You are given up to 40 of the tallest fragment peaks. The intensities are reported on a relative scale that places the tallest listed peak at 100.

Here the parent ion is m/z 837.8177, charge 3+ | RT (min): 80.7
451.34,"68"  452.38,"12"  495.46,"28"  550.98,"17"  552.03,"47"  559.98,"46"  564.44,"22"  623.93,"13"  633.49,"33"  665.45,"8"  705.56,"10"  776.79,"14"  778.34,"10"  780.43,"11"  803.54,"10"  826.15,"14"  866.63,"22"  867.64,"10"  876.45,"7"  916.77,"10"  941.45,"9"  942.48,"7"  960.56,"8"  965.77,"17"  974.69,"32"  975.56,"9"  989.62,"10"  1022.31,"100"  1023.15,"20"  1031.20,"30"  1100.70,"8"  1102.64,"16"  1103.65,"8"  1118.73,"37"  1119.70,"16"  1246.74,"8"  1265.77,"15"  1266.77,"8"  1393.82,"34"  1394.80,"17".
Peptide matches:
1) (+304.21)-SLAEGNLLYQPQLDTLK(+304.21) | 99%
PTMs: a TMTpro tag on the N-terminus and a TMTpro tag on K17
Molecular formula: C101[13C]14H189N23[15N]4O34
Error: +2.8 ppm
Intensity explained: 83%
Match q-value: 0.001
Species: Homo sapiens
Residues the ladder does not order: S1-N6, P11-L13
Peak identities:
451.34,"68"[y1]  452.38,"12"[y1 13C]  495.46,"28"[b7(2+)]  550.98,"17"[unknown]  552.03,"47"[b8(2+)]  559.98,"46"[y7(2+)]  564.44,"22"[y2]  623.93,"13"[y8(2+)]  633.49,"33"[b9(2+)]  665.45,"8"[y3]  705.56,"10"[y9(2+) or b4]  776.79,"14"[unknown]  778.34,"10"[unknown]  780.43,"11"[y4]  803.54,"10"[unknown]  826.15,"14"[unknown]  866.63,"22"[b13(2+) or y12-18(2+)]  867.64,"10"[unknown]  876.45,"7"[b6]  916.77,"10"[unknown]  941.45,"9"[unknown]  942.48,"7"[unknown]  960.56,"8"[unknown]  965.77,"17"[b15-18(2+)]  974.69,"32"[b15(2+)]  975.56,"9"[unknown]  989.62,"10"[b7]  1022.31,"100"[b16-18(2+)]  1023.15,"20"[unknown]  1031.20,"30"[b16(2+)]  1100.70,"8"[y7-18]  1102.64,"16"[b8]  1103.65,"8"[b8 13C]  1118.73,"37"[y7]  1119.70,"16"[y7 13C]  1246.74,"8"[y8]  1265.77,"15"[b9]  1266.77,"8"[b9 13C]  1393.82,"34"[b10]  1394.80,"17"[b10 13C].

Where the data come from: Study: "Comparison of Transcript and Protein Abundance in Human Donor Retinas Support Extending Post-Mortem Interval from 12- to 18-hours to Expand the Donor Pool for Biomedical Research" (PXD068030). Derived from Homo sapiens. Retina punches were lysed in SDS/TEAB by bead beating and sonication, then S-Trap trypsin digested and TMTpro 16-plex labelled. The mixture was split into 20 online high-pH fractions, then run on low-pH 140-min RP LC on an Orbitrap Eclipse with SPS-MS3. The sample: material: retina (macular punch inferior to fovea); mixed in multiplex: post-mortem interval 12 h and 18 h, 7 donors; fraction: high pH fraction 30% acetonitrile. The sample was digested using trypsin. Data were collected with CID fragmentation on Orbitrap Eclipse. Expect fragment mass errors of up to 0.5 m/z.